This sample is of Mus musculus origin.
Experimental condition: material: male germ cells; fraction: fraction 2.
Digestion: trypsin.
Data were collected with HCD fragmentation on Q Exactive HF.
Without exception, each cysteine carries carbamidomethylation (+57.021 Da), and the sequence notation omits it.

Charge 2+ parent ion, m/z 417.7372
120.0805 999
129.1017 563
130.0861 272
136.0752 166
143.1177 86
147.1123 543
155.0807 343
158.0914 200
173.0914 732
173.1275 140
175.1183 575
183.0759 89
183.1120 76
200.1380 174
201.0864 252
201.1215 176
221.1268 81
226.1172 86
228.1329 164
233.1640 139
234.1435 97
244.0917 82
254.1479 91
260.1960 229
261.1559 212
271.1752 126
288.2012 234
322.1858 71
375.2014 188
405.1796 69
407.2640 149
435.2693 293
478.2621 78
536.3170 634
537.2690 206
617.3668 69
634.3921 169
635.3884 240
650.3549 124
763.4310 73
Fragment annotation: {"y1 +K": 147.1123, "y2 +L": 260.1960, "y3 +F": 407.2640, "y5 +NL": 634.3921, "y6 +E": 763.4310, "b2 +AE": 201.0864, "y1-H2O": 129.1017, "y1-NH3": 130.0861, "y5-NH3": 617.3668, "b2-H2O": 183.0759, "a2": 173.0914, "NLF internal": 375.2014, "immonium F": 120.0805}
Proposed sequence: AENLFLK
Match confidence: almost certain, 98%
Other possibilities: none
Molecular formula: C39H63N9O11; Calculated mass: 833.4647 Da; Precursor mass error: -5.8 ppm; Cleavages seen: 5 of 6; Protein's organism: Mus musculus; Precursor neutral mass: 833.460 Da; Order not shown by the fragments: N3-L4